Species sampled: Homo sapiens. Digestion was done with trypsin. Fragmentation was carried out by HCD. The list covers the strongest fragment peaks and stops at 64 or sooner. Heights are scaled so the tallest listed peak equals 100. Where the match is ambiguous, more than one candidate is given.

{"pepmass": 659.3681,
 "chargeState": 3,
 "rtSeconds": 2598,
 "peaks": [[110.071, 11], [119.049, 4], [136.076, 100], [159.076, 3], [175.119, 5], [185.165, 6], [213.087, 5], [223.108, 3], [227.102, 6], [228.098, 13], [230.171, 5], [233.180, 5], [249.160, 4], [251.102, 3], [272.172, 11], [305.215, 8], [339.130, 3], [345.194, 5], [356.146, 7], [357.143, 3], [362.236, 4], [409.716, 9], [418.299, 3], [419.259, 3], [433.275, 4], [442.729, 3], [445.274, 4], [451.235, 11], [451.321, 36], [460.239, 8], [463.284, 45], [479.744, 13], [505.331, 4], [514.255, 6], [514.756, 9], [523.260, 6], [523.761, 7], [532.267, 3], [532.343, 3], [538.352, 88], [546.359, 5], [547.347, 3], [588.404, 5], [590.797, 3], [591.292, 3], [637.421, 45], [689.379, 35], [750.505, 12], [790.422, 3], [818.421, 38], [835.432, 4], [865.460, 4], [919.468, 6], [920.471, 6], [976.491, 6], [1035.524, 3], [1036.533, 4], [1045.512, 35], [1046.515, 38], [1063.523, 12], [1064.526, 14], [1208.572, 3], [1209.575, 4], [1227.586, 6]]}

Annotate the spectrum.
y1 +K[TMTpro] = 451.321 | y2 +S = 538.352 | y3 +V = 637.421 | y4 +L = 750.505 | b1 +[TMTpro]-G = 362.236 | b2 +T = 463.284 | b4 +PE = 689.379 | b5 +E = 818.421 | b6 +T = 919.468 | b7 +G = 976.491 | b8 +S = 1063.523 | b2-H2O = 445.274 | b8-H2O = 1045.512 | b9-H2O = 1208.572 | a3 = 532.343 | a5 = 790.422 | a8 = 1035.524 | internal TG = 159.076 | internal SY-CO = 223.108 | internal PE = 227.102 | internal SY = 251.102 | internal PEE = 356.146 | imm(Y) = 136.076 | cleaved tag = 305.215 | b6+i = 920.471 | a8+i = 1036.533 | b8-H2O+i = 1046.515 | b8+i = 1064.526 | b9-H2O+i = 1209.575

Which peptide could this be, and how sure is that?
* [TMTpro]-GTPEETGSYLVSK[TMTpro] (0.99)

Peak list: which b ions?
b1, b2, b4, b5, b6, b7 and b8.

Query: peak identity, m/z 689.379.
m/z 689.379 is due to b4, that is, the first 4 residues (GTPE), charge 1+.